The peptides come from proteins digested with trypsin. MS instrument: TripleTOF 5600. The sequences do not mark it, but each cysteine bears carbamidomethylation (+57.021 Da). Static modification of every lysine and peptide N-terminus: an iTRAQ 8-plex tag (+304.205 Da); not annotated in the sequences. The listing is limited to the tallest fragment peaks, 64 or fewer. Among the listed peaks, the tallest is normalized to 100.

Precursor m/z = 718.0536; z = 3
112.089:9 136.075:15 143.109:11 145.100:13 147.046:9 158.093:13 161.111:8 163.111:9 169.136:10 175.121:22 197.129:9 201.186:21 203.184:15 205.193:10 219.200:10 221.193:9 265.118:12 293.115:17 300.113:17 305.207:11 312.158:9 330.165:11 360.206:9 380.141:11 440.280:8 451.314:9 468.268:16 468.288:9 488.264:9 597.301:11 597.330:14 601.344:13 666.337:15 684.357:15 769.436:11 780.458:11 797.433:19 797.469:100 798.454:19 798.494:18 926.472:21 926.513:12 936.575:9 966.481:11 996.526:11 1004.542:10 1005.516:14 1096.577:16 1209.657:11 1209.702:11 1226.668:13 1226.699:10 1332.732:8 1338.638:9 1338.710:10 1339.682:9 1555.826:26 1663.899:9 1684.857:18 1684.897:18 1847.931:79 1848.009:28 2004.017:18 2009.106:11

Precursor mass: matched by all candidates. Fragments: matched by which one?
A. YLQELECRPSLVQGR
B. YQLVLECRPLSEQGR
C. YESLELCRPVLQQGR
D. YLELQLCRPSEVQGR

Choose C, YESLELCRPVLQQGR. Matched b and y ions by option: 4 for A, 5 for B, 13 for C and 4 for D.

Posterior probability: 0.99
Labelled peaks: {"y1": 175.121, "y3": 360.206, "y4": 488.264, "y5": 601.344, "y7": 797.469, "y10": 1226.668, "y13": 1555.826, "y14": 1684.897, "b1": 468.268, "b2": 597.330, "b3": 684.357, "b4": 797.433, "b5": 926.472, "y1-NH3": 158.093, "y7-NH3": 780.458, "y9-NH3": 1096.577, "y10-NH3": 1209.657, "y11-NH3": 1338.710, "y13-H2O++": 769.436, "b3-H2O": 666.337, "a1": 440.280, "imm R-NH3": 112.089, "imm Y": 136.075}